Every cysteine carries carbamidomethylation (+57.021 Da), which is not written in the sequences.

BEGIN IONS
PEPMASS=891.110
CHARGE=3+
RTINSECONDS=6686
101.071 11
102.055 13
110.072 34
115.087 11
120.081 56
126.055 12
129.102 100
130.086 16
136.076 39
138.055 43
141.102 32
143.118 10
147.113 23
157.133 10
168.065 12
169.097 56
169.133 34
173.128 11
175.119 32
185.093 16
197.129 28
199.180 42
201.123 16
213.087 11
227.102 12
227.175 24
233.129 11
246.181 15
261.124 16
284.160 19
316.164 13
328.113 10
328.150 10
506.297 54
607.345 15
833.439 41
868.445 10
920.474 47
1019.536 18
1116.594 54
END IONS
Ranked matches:
* ILSSKESM[Oxidation]CSTPAFPVSPETPYVK [strong]
Matched intensity: 80%
Species: Homo sapiens
Measured neutral mass: 2670.308 Da
Order not fixed by the main ion series: S3-F14, P18-E19, P21-Y22
Fragment matches:
102.055	immonium E
120.081	immonium F
129.102	y1-H2O
130.086	y1-NH3
136.076	immonium Y
141.102	internal PA-CO
147.113	y1
169.097	internal PA
169.133	internal PV-CO
173.128	internal LS-CO
185.093	internal SP
197.129	internal PV
199.180	a2
201.123	internal LS
227.102	internal PE
227.175	b2
233.129	internal PY-CO
246.181	y2
261.124	internal PY
284.160	internal PVS
316.164	internal PAF
328.150	internal PET
506.297	y4
607.345	y5
833.439	y7
920.474	y8
1019.536	y9
1116.594	y10

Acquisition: Sample species: Homo sapiens. The study profiles proteomes of primary human endothelial cells and fibroblasts activated with interleukin 1-beta, fractionated into secreted, cytoplasmic and nuclear proteins, to define cell type-specific inflammatory signatures. This dataset holds the cytoplasmic fraction of untreated (control) normal human dermal fibroblasts, with biological and technical replicates. Sample details: material: primary fibroblasts; treatment: untreated control; extract: cytoplasmic fraction; method: LC-MS/MS data-dependent, Q Exactive, label-free. The proteins underwent trypsin digestion. The experiment used HCD for fragmentation.